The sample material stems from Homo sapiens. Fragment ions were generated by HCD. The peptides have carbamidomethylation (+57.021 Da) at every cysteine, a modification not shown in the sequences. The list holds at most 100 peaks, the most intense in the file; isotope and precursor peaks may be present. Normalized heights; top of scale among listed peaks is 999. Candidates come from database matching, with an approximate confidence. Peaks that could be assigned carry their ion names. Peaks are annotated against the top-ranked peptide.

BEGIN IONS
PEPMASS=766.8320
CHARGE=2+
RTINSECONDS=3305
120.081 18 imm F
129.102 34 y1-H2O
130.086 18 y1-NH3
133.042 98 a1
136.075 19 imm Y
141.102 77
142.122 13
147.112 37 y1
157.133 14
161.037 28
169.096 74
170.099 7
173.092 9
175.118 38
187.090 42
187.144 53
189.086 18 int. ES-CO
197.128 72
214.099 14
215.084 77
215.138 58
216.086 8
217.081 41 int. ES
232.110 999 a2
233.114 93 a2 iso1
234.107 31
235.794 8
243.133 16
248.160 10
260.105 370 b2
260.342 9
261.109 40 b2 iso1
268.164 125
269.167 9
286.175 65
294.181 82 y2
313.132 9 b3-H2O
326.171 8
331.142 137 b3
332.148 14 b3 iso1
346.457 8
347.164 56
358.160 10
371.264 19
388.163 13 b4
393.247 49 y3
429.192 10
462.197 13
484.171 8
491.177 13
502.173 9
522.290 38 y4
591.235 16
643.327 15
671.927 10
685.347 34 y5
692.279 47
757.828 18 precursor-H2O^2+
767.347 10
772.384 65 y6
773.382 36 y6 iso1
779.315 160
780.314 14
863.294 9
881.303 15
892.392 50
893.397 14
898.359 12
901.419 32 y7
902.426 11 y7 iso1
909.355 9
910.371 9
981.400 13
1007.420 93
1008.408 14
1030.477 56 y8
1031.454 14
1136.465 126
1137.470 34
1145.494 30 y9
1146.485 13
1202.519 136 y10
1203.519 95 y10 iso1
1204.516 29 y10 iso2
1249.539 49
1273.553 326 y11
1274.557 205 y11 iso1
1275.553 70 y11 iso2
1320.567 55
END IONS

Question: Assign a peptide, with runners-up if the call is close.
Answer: CVAGDEESYEVFK
Probability: 0.99

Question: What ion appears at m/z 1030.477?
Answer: The identity of the m/z 1030.477 peak is y8: the last 8 residues (EESYEVFK), charge 1+.